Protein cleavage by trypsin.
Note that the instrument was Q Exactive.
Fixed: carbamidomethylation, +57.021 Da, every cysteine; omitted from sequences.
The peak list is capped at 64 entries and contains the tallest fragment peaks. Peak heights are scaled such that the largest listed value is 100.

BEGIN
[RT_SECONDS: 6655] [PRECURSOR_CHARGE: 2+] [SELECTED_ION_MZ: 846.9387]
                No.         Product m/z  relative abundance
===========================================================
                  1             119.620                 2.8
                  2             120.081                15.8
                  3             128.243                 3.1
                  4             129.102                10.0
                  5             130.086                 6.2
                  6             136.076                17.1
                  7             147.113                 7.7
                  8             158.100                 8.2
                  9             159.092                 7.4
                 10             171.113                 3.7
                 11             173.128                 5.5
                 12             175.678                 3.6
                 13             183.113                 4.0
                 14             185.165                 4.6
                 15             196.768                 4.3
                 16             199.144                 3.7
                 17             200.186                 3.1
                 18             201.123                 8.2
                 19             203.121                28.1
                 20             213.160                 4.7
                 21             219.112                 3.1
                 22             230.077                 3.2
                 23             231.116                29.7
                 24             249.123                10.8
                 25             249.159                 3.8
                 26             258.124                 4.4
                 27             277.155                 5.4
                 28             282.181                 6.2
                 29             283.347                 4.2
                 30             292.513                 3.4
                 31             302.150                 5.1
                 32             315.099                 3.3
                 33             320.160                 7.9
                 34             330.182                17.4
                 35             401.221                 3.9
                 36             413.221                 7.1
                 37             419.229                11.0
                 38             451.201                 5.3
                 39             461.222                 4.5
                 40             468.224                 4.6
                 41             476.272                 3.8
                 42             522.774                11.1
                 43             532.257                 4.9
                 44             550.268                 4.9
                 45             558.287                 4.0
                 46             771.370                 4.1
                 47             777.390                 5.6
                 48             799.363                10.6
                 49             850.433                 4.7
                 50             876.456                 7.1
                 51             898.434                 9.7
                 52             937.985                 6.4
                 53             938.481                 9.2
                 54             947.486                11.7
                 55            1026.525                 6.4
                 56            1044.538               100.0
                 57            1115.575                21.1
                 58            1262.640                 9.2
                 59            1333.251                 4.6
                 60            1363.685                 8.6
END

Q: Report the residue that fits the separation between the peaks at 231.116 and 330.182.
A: The gap equals 99.066 and corresponds to valine (V), which has a residue mass of 99.068.

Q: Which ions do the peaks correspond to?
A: y9 (1044.538), b2 (231.116), a2 (203.121), y10 (1115.575), b3 (330.182), F immonium (120.081), y8 (947.486), y9(2+) (522.774), int VTFA (419.229), int TF (249.123), y1-18 (129.102), y11 (1262.640), y12 (1363.685), int VT (201.123), int TFA (320.160), y1 (147.113), b4-18 (413.221), y9-18 (1026.525), y1-17 (130.086), int VT-28 (173.128), int TFA-18 (302.150), y7 (850.433), int PPCL (468.224), y10(2+) (558.287), int VT-18 (183.113), y4 (476.272), int VV (199.144), int FA (219.112)

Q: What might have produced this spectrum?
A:
  MVVTFAPPCLTTEVK (near certain)

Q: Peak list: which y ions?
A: y1, y4, y7, y8, y9, y10, y11 and y12.

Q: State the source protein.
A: Elongation factor 1-alpha (ef1-alpha, Q5QQ48), residues 204 to 218; number of other genes with the same peptide: 1.